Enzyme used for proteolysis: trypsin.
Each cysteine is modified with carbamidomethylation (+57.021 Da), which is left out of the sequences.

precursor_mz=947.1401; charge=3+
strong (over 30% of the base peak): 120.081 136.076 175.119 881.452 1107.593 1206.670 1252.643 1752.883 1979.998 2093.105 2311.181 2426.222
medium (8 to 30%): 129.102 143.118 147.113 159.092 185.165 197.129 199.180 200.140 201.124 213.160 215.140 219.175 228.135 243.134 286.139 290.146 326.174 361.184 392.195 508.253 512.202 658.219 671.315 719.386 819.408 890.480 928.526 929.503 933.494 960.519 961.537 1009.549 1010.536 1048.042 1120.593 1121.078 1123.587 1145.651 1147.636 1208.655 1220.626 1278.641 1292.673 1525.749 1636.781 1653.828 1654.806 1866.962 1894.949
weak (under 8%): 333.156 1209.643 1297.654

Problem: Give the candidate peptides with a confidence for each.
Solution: GDLENAFLNLVQCIQ(+0.98)NKPLYFADR
Conf.: 95%

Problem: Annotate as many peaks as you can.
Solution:
120.081 immonium F
136.076 immonium Y
175.119 y_1
185.165 internal LV-CO
200.140 internal LN-CO
213.160 internal LV
215.140 internal LE-CO
228.135 internal LN
243.134 internal LE
286.139 b_3
290.146 y_2
333.156 internal NAF
361.184 y_3
508.253 y_4
512.202 b_5-NH3
671.315 y_5
881.452 y_7
933.494 y_15++
1009.549 y_8
1120.593 y_18++
1123.587 y_9
1252.643 y_10
1297.654 b_12-NH3
1525.749 y_12
1636.781 y_13-NH3
1653.828 y_13
1752.883 y_14
1979.998 y_16
2093.105 y_17
2311.181 y_19